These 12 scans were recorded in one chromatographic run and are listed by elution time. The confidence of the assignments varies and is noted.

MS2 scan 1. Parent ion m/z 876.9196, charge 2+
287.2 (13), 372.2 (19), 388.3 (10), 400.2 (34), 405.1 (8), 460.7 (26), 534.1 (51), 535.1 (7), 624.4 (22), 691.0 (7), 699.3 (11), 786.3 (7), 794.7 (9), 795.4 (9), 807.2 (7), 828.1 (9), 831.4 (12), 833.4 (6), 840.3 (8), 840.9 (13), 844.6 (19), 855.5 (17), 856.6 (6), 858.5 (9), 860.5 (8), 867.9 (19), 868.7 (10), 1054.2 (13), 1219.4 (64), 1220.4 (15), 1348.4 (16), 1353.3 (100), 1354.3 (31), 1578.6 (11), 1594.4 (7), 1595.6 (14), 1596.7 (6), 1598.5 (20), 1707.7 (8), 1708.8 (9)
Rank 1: (+229.16)-GLPW(+15.99)SC(+57.02)SADEVMR (0.70); alternatively (+229.16)-GLP(+15.99)WSC(+57.02)SADEVMR (0.05); alternatively other (0.25)
Positional isomers that this scan does not fully resolve.
Fragment matches (first sequence): 405.1 [y3] | 534.1 [y4] | 807.2 [y7] | 1054.2 [y9] | 1353.3 [y11] | 287.2 [b1] | 400.2 [b2] | 699.3 [b4] | 786.3 [b5] | 1219.4 [b9] | 1348.4 [b10] | 1578.6 [b12] | 372.2 [a2] | 867.9 [parent-18(2+)] | 535.1 [y4 iso1] | 1220.4 [b9 iso1] | 1354.3 [y11 iso1]

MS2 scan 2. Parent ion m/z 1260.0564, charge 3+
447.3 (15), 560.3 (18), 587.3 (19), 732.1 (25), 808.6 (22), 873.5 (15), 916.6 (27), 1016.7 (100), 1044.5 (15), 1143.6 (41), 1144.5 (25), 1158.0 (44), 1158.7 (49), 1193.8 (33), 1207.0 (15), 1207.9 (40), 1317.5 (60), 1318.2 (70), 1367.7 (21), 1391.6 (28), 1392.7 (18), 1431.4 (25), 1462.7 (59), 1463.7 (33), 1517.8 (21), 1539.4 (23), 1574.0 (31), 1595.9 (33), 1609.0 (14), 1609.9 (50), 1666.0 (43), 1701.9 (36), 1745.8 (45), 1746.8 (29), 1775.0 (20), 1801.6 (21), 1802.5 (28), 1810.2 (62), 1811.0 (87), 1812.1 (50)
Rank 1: (+229.16)-K(+229.16)LGN(+0.98)NC(+57.02)VFAPADVTSEK(+229.16)DVQTALALAK(+229.16) (0.35); alternatively (+229.16)-K(+229.16)LGNN(+0.98)C(+57.02)VFAPADVTSEK(+229.16)DVQTALALAK(+229.16) (0.30); alternatively (+229.16)-K(+229.16)LGNNC(+57.02)VFAPADVTSEK(+229.16)DVQTALALAK(+229.16) selected as M+1 (0.25)
Organism: Homo sapiens
Fragment matches (first sequence): 447.3 [y2] | 560.3 [y3] | 1044.5 [y8] | 1143.6 [y9] | 808.6 [y11(2+)] | 1016.7 [y15(2+)] | 1158.7 [y18(2+)] | 1193.8 [y19(2+)] | 1539.4 [y25(2+)] | 587.3 [b1] | 1318.2 [b18(2+)] | 1367.7 [b19(2+)] | 1431.4 [b20(2+)] | 1517.8 [b22(2+)] | 1574.0 [b23(2+)] | 1609.9 [b24(2+)] | 1666.0 [b25(2+)] | 1701.9 [b26(2+)] | 916.6 [y7 or y13(2+)] | 1144.5 [y9 iso1]

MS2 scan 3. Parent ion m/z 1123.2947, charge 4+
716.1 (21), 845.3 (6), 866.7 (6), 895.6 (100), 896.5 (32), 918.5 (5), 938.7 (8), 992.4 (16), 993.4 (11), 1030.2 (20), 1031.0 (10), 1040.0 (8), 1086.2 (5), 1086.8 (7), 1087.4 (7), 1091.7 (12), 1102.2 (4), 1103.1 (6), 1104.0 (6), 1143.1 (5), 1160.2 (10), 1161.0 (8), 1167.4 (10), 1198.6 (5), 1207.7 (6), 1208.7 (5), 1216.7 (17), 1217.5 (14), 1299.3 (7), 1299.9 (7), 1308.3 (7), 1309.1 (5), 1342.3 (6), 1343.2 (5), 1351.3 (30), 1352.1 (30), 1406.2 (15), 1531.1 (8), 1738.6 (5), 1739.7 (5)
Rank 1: (+229.16)-SNTGGQAFPQC(+57.02)VFDHW(+15.99)QILPGDPFDNSSRPSQVVAETR (0.35); alternatively other (0.65)
Fragment matches: 716.1 [y13(2+)] | 895.6 [y16(2+)] | 1030.2 [y19(2+)] | 1143.1 [y21(2+)] | 1308.3 [y23(2+)] | 845.3 [b7] | 992.4 [b8] | 1738.6 [b14] | 1160.2 [b18(2+)] | 1216.7 [b19(2+)] | 1351.3 [b22(2+)] | 993.4 [b8 iso1] | 1739.7 [b14 iso1]

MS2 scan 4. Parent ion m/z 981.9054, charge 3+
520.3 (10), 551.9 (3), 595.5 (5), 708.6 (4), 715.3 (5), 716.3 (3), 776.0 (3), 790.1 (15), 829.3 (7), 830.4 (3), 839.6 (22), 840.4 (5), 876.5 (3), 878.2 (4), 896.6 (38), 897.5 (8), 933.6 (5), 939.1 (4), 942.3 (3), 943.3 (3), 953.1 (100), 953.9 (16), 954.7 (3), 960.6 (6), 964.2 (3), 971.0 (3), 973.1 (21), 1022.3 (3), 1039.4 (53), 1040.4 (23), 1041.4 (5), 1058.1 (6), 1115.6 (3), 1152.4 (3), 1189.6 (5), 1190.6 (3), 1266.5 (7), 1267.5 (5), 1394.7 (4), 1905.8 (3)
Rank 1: (+229.16)-LK(+229.16)AFLASPEYVNLPINGN(-17.03)GK(+229.16)Q (0.35); alternatively (+229.16)-LK(+229.16)AFLASPEYVNLPINGNGK(+229.16)Q(-17.03) (0.30); alternatively (+229.16)-LK(+229.16)AFLASPEYVNLPIN(-17.03)GNGK(+229.16)Q (0.05); alternatively other (0.30)
Positional isomers that this scan does not fully resolve.
Fragment matches (first sequence): 715.3 [y5] | 942.3 [y7] | 1039.4 [y8] | 520.3 [y8(2+)] | 1152.4 [y9] | 1266.5 [y10] | 878.2 [y14(2+)] | 551.9 [b6(2+)] | 1189.6 [b7] | 595.5 [b7(2+)] | 708.6 [b9(2+)] | 790.1 [b10(2+)] | 839.6 [b11(2+)] | 896.6 [b12(2+)] | 953.1 [b13(2+)] | 1058.1 [b15(2+)] | 1022.3 [y8-17] | 1040.4 [y8 iso1] | 1190.6 [b7 iso1] | 1267.5 [y10 iso1]

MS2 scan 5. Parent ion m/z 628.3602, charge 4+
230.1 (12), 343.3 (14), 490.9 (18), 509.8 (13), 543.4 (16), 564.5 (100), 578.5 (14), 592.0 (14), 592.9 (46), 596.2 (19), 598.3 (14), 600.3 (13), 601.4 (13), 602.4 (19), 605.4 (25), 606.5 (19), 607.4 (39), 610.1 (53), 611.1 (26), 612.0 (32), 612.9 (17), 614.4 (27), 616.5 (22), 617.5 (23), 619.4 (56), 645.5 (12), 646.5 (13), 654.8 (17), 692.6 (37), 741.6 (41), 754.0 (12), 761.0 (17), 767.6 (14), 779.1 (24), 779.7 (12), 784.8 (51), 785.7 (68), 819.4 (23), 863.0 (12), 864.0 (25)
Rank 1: (+229.16)-AIRDMC(+57.02)LEK(+229.16)DTLGLFLR selected as M+1 (0.95)
PTMs: a TMT 6/10/11-plex tag on the N-terminus, carbamidomethylation on C6 and a TMT 6/10/11-plex tag on K9 | Theoretical neutral mass: 2508.3962 Da | Explained intensity: 32% | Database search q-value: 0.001 | Organism: Homo sapiens
Fragment matches: 605.4 [y5] | 819.4 [y7] | 646.5 [y9(2+)] | 767.6 [y11(2+)] | 343.3 [b4(2+)] | 610.1 [b8(2+)] | 564.5 [b10(3+)] | 598.3 [b11(3+)] | 692.6 [b14(3+)] | 741.6 [b15(3+)]

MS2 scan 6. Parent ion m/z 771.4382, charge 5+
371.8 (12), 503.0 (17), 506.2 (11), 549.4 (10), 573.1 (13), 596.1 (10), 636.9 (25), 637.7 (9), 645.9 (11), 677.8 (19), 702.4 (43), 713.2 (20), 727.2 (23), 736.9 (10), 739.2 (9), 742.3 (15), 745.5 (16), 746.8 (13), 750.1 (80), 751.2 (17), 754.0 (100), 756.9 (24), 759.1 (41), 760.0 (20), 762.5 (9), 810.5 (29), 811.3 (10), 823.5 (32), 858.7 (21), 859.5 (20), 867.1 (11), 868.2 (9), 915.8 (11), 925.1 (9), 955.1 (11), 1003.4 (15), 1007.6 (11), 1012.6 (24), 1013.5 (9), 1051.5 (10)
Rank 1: none found

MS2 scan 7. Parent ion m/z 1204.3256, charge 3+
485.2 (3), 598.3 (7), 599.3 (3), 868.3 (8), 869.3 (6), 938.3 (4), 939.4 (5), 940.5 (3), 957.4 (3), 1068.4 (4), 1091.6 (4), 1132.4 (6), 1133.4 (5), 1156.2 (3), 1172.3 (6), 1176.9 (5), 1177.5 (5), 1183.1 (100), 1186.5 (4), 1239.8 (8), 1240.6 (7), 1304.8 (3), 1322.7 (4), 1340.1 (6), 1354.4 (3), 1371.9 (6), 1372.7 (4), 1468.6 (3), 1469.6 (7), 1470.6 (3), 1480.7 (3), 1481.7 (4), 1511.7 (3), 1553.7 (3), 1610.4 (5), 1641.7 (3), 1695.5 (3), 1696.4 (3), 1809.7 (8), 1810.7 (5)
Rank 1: (+229.16)-VIM(+15.99)GEEVEPVGLMTGSGVVGVK(+229.16)VPQFSFSR selected as M+1 (0.50); alternatively other (0.50)
Fragment matches: 868.3 [y7] | 1239.8 [y22(2+)] | 1132.4 [b8] | 1371.9 [b23(2+)] | 1183.1 [y21-17(2+)] | 869.3 [y7 iso1] | 1133.4 [b8 iso1]

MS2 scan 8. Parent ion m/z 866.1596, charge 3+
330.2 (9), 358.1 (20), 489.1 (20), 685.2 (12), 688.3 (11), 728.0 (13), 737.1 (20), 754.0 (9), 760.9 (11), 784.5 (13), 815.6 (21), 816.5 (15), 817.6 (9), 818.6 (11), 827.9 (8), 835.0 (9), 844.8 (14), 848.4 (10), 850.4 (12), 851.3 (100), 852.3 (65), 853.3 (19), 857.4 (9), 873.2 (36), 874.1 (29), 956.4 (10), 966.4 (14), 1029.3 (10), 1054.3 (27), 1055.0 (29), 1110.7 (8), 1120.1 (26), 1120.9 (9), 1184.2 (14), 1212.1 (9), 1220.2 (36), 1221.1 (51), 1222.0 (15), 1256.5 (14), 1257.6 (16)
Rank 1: (+229.16)-QMPVIMVIMK(+229.16)DPC(+57.02)FAK(+229.16) selected as M+1 (0.99)
PTMs: a TMT 6/10/11-plex tag on the N-terminus, a TMT 6/10/11-plex tag on K10, carbamidomethylation on C13 and a TMT 6/10/11-plex tag on K16 | Theoretical neutral mass: 2594.4429 Da | Explained intensity: 50% | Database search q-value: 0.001 | Organism: Homo sapiens
Fragment matches: 851.3 [y5] | 966.4 [y6] | 728.0 [y8(2+)] | 784.5 [y9(2+)] | 956.4 [y12(2+)] | 1054.3 [y14(2+)] | 1120.1 [y15(2+)] | 358.1 [b1] | 489.1 [b2] | 685.2 [b4] | 815.6 [b10(2+)] | 873.2 [b11(2+)] | 330.2 [a1] | 1110.7 [b15(2+) or y15-18(2+)] | 852.3 [y5 iso1]

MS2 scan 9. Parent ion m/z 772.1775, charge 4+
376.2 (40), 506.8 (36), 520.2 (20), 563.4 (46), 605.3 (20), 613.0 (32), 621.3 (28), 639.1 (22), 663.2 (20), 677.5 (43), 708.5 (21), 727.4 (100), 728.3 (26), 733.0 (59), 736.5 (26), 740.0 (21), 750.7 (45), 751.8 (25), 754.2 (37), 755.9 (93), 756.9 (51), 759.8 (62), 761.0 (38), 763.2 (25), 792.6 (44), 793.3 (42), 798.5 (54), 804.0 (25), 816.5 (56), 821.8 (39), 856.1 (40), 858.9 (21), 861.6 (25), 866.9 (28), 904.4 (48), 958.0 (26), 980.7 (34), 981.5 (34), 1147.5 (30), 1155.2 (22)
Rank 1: (+229.16)-VIHDNFGIVEGLM(+15.99)TTVH(+15.99)AITATQK(+229.16) (0.45); alternatively other (0.55)
Fragment matches: 376.2 [y1] | 605.3 [y3] | 708.5 [y11(2+)] | 866.9 [y14(2+)] | 621.3 [y15(3+)] | 981.5 [y16(2+)] | 506.8 [b7(2+)] | 563.4 [b8(2+)] | 613.0 [b9(2+)] | 677.5 [b10(2+)] | 733.0 [b18(3+)] | 1155.2 [b19(2+)] | 861.6 [b22(3+)] | 904.4 [b23(3+)]

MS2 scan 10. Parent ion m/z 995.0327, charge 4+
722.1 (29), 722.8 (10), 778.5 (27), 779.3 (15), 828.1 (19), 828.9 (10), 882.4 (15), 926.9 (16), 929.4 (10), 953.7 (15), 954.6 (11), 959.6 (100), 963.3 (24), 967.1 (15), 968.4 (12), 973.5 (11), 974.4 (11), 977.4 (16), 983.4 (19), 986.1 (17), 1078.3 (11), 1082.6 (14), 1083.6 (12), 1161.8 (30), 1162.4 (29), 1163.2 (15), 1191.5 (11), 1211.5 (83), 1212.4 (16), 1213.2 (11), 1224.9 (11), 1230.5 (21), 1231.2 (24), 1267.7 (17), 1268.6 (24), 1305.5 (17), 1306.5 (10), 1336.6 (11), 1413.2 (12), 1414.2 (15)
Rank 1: (+229.16)-LTTPTYGDLNHLVSATMSGVTTSLRFPGQLNADLR selected as M+1 (0.90)
PTMs: a TMT 6/10/11-plex tag on the N-terminus | Theoretical neutral mass: 3975.0727 Da | Explained intensity: 43% | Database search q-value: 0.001 | Organism: Homo sapiens
Fragment matches: 983.4 [y9] | 1082.6 [y20(2+)] | 1161.8 [y22(2+)] | 1211.5 [y23(2+)] | 1267.7 [y24(2+)] | 963.3 [b7] | 1078.3 [b8] | 1191.5 [b9] | 1305.5 [b10] | 778.5 [b12(2+)] | 828.1 [b13(2+)] | 1268.6 [y11-18] | 722.1 [b11(2+) or y20(3+)] | 1336.6 [y25(2+) or b24-18(2+)] | 1306.5 [b10 iso1]

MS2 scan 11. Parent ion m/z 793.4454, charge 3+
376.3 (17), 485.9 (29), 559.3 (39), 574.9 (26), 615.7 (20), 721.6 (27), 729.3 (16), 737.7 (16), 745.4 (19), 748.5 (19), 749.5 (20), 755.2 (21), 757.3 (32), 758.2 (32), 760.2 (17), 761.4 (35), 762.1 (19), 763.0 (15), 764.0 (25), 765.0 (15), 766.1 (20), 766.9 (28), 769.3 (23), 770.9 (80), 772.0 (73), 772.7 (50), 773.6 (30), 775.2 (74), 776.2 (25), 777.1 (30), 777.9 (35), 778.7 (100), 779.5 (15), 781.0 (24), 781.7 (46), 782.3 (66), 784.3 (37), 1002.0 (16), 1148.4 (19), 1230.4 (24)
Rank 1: (+229.16)-VLDFEHFLPM(+31.99)LQTVAK(+229.16) (0.40); alternatively other (0.60)
Fragment matches: 376.3 [y1] | 775.2 [y5] | 1148.4 [y8] | 574.9 [y8(2+)] | 485.9 [b6(2+)] | 615.7 [b8(2+)] | 1002.0 [b15(2+)] | 559.3 [b7(2+) or y12(3+)] | 776.2 [y5 iso1]

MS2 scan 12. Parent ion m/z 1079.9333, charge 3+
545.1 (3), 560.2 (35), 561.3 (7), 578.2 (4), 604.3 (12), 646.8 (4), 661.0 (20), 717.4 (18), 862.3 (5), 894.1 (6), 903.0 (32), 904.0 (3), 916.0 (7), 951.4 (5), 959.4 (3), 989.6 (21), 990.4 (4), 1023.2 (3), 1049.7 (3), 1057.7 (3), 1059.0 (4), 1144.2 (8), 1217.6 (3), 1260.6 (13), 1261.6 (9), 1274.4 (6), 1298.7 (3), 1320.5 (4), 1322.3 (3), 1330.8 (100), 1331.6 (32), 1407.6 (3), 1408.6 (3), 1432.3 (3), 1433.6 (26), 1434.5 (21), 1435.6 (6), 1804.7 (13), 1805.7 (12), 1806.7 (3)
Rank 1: (+229.16)-HEPIGVC(+57.02)GQIIPWNFPLVM(+15.99)LIW(+15.99)K(+229.16) (0.40); alternatively other (0.60)
Fragment matches: 578.2 [y2] | 951.4 [y5] | 1260.6 [y8] | 1407.6 [y9] | 1804.7 [y12] | 903.0 [y12(2+)] | 959.4 [y13(2+)] | 862.3 [b6] | 604.3 [b9(2+)] | 1320.5 [b10] | 661.0 [b10(2+)] | 1433.6 [b11] | 717.4 [b11(2+)] | 916.0 [b14(2+)] | 989.6 [b15(2+)] | 1144.2 [b18(2+)] | 1217.6 [b19(2+)] | 1330.8 [b21(2+)] | 560.2 [y2-18] | 1261.6 [y8 iso1] | 1408.6 [y9 iso1] | 1434.5 [b11 iso1] | 1805.7 [y12 iso1]

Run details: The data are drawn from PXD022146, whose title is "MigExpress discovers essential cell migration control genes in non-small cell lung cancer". Sample species: Homo sapiens. Recorded for this sample: material: cultured cells (cell lysate); medium: RPMI with 10% FBS. The proteins were cleaved with trypsin. Run on Orbitrap Fusion Lumos, fragmented with CID. MS2 resolution: low (0.5 m/z tolerance).